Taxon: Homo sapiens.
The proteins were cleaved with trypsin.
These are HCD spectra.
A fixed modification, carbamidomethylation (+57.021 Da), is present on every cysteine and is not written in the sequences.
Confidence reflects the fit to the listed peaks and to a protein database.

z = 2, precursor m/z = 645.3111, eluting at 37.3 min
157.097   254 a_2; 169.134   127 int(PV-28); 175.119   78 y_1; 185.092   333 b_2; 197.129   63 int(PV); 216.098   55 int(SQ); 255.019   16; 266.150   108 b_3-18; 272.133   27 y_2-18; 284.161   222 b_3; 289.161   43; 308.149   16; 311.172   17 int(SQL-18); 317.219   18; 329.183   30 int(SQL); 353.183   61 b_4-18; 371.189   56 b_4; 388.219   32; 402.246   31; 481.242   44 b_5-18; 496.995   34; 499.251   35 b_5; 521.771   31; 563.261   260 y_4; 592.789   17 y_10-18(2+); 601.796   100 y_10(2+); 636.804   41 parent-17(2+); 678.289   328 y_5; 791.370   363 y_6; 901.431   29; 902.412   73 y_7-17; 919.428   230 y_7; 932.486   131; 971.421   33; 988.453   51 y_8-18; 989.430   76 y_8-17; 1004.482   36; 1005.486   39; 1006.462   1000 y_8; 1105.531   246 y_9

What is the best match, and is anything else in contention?
  SPVSQLDCLN[Deamidated]R 99%

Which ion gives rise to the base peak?
You are looking at y_8 at m/z 1006.462, which corresponds to the last 8 residues (SQLDCLNR), charge 1+.

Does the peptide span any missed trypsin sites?
None present.

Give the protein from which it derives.
Transducin-like enhancer protein 1 (TLE1, Q04724), residues 519 to 529 (other genes whose proteins hold it: 1).

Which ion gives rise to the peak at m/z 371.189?
mz=371.189; ion=b_4; description=the first 4 residues (SPVS), charge 1+